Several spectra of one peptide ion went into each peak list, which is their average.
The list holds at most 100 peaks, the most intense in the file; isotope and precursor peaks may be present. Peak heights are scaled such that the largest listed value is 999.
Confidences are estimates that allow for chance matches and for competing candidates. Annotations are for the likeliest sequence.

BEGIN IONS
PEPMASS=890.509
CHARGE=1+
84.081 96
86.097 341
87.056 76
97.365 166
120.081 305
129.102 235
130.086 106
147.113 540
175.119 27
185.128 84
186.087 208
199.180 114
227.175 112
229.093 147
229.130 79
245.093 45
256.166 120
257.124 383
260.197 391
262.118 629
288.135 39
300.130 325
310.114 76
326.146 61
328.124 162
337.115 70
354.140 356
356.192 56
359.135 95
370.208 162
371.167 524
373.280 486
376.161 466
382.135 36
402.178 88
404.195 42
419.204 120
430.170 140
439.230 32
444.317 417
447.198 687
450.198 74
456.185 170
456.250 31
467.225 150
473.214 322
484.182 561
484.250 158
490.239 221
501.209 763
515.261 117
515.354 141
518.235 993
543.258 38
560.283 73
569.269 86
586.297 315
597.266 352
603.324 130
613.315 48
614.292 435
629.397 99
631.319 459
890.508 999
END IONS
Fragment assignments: 147.113 y(1), 260.197 y(2), 373.280 y(3), 444.317 y(4), 515.354 y(5), 629.397 y(6), 262.118 b(2), 376.161 b(3), 447.198 b(4), 518.235 b(5), 631.319 b(6), 129.102 y(1)-H2O, 430.170 b(4)-NH3, 501.209 b(5)-NH3, 613.315 b(6)-H2O, 614.292 b(6)-NH3, 419.204 a(4), 490.239 a(5), 603.324 a(6), 890.508 precursor, 185.128 int AI, 186.087 int NA, 199.180 int II-CO, 227.175 int II, 229.093 int NN, 256.166 int AAI, 257.124 int NAA, 300.130 int NNA, 370.208 int NAAI, 371.167 int NNAA, 84.081 imm K-NH3, 86.097 imm L/I, 87.056 imm N, 120.081 imm F
Leading candidate: FNNAAIIK (99%)
PTMs: none; Molecular formula: C41H67N11O11; Theoretical neutral mass: 889.5022 Da; Matched intensity: 74%; Taxon: Escherichia coli; Order not fixed by the main ion series: F1-N2

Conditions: The sample originates from Escherichia coli. Fragmentation method: HCD.